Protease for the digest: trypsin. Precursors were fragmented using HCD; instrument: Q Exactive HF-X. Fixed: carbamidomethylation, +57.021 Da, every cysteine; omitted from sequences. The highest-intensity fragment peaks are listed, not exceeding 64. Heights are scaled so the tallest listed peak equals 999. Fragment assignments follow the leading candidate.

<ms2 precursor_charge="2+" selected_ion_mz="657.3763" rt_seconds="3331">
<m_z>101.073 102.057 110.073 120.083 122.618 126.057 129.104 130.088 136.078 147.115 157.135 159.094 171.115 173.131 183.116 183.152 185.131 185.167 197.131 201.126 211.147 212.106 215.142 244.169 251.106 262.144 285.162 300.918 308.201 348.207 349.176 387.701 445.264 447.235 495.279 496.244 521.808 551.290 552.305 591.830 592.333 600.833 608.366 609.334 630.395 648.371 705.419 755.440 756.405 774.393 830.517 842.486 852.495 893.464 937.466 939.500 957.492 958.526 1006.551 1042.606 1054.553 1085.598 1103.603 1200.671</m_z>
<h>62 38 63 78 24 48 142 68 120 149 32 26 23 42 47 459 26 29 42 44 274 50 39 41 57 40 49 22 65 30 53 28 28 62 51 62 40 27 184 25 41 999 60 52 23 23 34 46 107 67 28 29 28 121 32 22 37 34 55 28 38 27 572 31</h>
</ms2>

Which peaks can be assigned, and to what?
immonium H (110.073), immonium F (120.083), y1-H2O (129.104), y1-NH3 (130.088), y1 (147.115), a2 (183.152), b2 (211.147), y2 (262.144), b3 (308.201), internal PLH (348.207), y3 (349.176), internal PPLH (445.264), y7^2 (447.235), internal PLHF (495.279), y4 (496.244), y9^2 (552.305), y10-H2O^2 (591.830), internal PPLHF (592.333), y10^2 (600.833), internal PLHFI (608.366), y5 (609.334), prec-H2O^2 (648.371), b6 (705.419), internal PLHFIF (755.440), y6 (756.405), y7 (893.464), y8 (1006.551), y9-H2O (1085.598), y9 (1103.603)

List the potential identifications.
LPPLHFIFSDK
P(correct): 0.99

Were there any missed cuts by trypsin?
Missed sites: 0.

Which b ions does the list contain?
b2, b3 and b6.